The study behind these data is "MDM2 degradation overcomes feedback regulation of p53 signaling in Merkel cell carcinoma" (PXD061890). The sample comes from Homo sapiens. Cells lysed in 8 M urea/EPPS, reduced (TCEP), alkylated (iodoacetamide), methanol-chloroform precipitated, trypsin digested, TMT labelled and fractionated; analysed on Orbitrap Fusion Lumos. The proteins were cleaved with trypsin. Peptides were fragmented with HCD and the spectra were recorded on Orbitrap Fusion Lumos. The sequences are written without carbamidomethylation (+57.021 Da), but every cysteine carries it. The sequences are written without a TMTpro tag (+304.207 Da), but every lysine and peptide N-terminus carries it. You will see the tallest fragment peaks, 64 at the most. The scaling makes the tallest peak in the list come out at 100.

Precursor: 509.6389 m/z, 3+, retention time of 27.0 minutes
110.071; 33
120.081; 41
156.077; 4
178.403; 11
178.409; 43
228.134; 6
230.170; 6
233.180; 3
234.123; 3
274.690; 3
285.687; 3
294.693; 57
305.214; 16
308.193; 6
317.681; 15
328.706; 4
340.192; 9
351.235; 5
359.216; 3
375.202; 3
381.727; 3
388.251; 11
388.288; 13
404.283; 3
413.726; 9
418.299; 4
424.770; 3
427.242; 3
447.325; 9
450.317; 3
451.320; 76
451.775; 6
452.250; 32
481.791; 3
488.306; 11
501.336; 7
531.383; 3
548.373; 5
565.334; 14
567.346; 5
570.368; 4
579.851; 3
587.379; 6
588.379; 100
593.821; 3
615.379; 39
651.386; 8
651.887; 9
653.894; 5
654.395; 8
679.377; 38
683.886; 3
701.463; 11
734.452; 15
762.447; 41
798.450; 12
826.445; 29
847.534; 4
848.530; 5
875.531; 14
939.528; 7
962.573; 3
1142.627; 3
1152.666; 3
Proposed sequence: M[Oxidation]NLFIHK
Probability: 0.75
Peak labels:
  110.071 H immonium
  120.081 F immonium
  228.134 internal NL
  294.693 y2²⁺
  305.214 whole tag
  351.235 y3²⁺
  375.202 internal NLF
  424.770 y4²⁺
  451.320 y1
  452.250 b1
  488.306 prec-CH4SO³⁺
  570.368 y2-H2O
  588.379 y2
  615.379 b3-CH4SO
  651.386 a3
  679.377 b3
  701.463 y3
  762.447 b4-CH4SO
  798.450 a4
  826.445 b4
  848.530 y4
  875.531 b5-CH4SO
  939.528 b5